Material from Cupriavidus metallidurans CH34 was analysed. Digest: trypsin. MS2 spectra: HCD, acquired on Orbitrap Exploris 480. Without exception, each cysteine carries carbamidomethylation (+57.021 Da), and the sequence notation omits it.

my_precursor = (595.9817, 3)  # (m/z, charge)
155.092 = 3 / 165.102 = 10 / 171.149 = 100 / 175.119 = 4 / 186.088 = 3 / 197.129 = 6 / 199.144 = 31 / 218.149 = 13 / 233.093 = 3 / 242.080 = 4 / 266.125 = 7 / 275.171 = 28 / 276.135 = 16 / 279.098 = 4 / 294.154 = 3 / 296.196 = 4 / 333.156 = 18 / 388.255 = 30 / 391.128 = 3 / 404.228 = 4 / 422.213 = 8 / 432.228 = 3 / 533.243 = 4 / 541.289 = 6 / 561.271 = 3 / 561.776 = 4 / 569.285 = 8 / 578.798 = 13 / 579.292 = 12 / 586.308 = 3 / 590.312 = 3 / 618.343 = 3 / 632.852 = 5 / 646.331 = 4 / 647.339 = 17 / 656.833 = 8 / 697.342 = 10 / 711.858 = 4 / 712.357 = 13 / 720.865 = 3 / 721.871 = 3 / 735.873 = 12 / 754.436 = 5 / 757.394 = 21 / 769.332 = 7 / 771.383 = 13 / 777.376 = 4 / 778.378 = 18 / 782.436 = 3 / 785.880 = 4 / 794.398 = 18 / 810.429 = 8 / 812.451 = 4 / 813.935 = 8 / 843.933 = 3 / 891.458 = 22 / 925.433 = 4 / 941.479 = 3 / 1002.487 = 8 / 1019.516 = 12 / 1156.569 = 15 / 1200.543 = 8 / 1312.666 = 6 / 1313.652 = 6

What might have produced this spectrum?
VVFQGVHQLMGSDIGAK (0.99)

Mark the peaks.
mz,ion
171.149,a2
199.144,b2
388.255,y4
275.171,y3
891.458,y9
794.398,y15++
333.156,int. FQG
778.378,y8
647.339,y7
276.135,int. FQ
1156.569,y11
218.149,y2
712.357,y14-NH3++
578.798,y11++
1019.516,y10
422.213,int. QGVH
656.833,y13++
1002.487,y10-NH3
266.125,int. HQ
1312.666,y13
785.880,y15-NH3++
711.858,y14-H2O++
186.088,int. QG
294.154,int. GVH
843.933,y16++
590.312,y6
391.128,int. MGSD
720.865,y14++

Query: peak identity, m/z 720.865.
That's y14++ at m/z 720.865, in other words the last 14 residues (QGVHQLMGSDIGAK), charge 2+.